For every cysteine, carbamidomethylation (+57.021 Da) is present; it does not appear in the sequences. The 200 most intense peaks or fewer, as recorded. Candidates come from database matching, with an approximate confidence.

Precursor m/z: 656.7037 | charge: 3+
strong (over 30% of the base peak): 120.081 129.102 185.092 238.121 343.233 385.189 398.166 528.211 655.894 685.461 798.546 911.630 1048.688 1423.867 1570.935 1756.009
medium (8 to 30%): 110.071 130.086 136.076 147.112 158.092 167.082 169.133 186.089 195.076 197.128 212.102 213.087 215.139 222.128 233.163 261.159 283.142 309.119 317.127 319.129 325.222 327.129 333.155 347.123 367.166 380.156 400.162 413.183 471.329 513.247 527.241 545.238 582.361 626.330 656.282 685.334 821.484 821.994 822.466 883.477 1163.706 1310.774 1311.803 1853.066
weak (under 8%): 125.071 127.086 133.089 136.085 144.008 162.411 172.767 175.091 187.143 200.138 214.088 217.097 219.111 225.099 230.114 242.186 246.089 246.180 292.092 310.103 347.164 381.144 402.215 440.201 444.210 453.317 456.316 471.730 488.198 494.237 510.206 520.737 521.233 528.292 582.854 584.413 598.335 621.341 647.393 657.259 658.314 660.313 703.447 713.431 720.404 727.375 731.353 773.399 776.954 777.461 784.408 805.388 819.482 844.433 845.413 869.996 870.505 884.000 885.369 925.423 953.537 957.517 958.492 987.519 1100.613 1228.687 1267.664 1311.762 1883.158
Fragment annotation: Imm-H = 110.07; Imm-F = 120.08; y1-H2O = 129.10; y1-NH3 = 130.09; y1 = 147.11; internal-NA-CO = 158.09; internal-PV-CO = 169.13; a2 = 185.09; internal-NA = 186.09; internal-LT-CO = 187.14; b2-H2O = 195.08; internal-PV = 197.13; internal-PN = 212.10; b2 = 213.09; b2 isotope = 214.09; internal-LT = 215.14; internal-AF = 219.11; internal-FL-CO = 233.16; internal-LK = 242.19; y2 = 246.18; internal-FL = 261.16; internal-PNA = 283.14; b3-H2O = 309.12; b3-NH3 = 310.10; y3-H2O = 325.22; b3 = 327.13; internal-NAF = 333.16; y3 = 343.23; b4-H2O = 380.16; b4-NH3 = 381.14; b4 = 398.17; internal-FDH = 400.16; y4-H2O = 453.32; y8^2+ = 456.32; y4 = 471.33; internal-LFDH = 513.25; b5-NH3 = 528.21; b5 = 545.24; y10^2+ = 582.36; y5 = 584.41; b6 = 658.31; y6 = 685.46; y13-NH3^2+ = 777.46; y7 = 798.55; b7 = 805.39; y14^2+ = 821.48; y15-NH3^2+ = 870.00; y15-NH3^2+ isotope = 870.51; y8 = 911.63; y9 = 1048.69; y10 = 1163.71; y11 = 1310.77; y12 = 1423.87; y13 = 1570.94; y15 = 1756.01; y16 = 1853.07
Putative IDs:
1. DPNAFLFDHLLTLKPVK [0.99]
Modifications: none; Calculated mass: 1967.0880 Da; Intensity explained: 65%; Observed mass: 1967.089 Da; Residues the ladder does not order: none

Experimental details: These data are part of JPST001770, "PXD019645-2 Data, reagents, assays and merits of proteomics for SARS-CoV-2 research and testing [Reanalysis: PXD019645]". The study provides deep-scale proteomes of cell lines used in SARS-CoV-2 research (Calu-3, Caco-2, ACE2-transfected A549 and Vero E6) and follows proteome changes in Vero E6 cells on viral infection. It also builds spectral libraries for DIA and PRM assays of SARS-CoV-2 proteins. The peptides result from digestion with trypsin. Instrument of acquisition: Orbitrap Fusion Lumos.